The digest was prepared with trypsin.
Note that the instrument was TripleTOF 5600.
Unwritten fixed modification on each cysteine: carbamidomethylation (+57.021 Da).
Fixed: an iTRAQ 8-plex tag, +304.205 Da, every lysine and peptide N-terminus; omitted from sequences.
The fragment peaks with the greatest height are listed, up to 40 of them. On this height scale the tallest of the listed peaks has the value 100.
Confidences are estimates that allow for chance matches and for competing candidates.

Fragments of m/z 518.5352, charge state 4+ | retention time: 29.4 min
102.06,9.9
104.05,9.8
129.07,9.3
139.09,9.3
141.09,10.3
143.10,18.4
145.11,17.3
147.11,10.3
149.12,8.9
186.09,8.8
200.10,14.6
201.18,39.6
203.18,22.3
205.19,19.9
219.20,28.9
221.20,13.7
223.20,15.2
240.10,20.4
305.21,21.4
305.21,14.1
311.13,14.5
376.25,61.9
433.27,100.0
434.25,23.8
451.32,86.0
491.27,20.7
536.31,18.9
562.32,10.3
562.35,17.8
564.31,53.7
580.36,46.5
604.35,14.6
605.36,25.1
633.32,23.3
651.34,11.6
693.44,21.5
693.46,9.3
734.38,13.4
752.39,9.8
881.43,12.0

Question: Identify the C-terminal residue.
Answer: K (lysine).

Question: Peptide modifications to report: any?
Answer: None.

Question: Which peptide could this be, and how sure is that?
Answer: AGMSTEQAQGLLEK
P(correct): 0.99

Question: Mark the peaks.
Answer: 433.27 b2 | 451.32 y1 | 376.25 b1 | 564.31 b3 | 580.36 y2 | 633.32 b4-18 | 693.44 y3 | 536.31 a3 | 562.35 y2-18 | 305.21 cleaved tag | 734.38 b5-18 | 881.43 b6 | 651.34 b4 | 752.39 b5 | 104.05 immonium M

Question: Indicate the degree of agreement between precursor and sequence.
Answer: Computed m/z 518.5383, giving -6.0 ppm error.

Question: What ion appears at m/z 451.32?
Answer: m/z 451.32: y1, the last residue (K), charge 1+.